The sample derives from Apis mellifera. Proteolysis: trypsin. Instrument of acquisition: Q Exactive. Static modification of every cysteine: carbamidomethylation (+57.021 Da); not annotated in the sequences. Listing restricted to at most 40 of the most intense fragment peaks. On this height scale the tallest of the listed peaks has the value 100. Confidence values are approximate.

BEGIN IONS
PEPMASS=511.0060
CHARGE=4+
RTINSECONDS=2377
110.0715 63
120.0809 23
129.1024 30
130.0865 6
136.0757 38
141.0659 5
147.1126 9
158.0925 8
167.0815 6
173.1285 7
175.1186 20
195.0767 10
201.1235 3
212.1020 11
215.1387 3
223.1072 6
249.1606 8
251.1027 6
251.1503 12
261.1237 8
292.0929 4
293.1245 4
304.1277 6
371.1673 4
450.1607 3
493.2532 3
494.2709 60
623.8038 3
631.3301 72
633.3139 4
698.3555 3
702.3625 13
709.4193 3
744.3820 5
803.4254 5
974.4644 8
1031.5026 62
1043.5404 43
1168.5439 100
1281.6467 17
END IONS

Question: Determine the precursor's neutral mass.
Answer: Applying (m/z − 1.00728) × 4 yields 2039.995 Da.

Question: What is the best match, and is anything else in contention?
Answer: NPNASYILHGGNTAHGVYR
ID confidence: 99%

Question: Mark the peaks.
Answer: 110.0715 -> imm(H), 136.0757 -> imm(Y), 158.0925 -> y1-17, 175.1186 -> y1, 195.0767 -> b2-17, 212.1020 -> b2, 223.1072 -> SY-28 internal, 251.1027 -> SY internal, 251.1503 -> LH internal, 494.2709 -> y4, 631.3301 -> y5, 702.3625 -> y6, 803.4254 -> y7, 974.4644 -> y9, 1031.5026 -> y10, 1168.5439 -> y11, 1281.6467 -> y12

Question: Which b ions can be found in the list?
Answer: b2.

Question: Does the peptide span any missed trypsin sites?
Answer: The peptide contains none.

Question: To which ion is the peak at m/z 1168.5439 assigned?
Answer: Ion: y11. m/z: 1168.5439. Corresponds to the last 11 residues (HGGNTAHGVYR), charge 1+.

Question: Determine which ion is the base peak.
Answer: The ion at m/z 1168.5439 is y11, corresponding to the last 11 residues (HGGNTAHGVYR), charge 1+.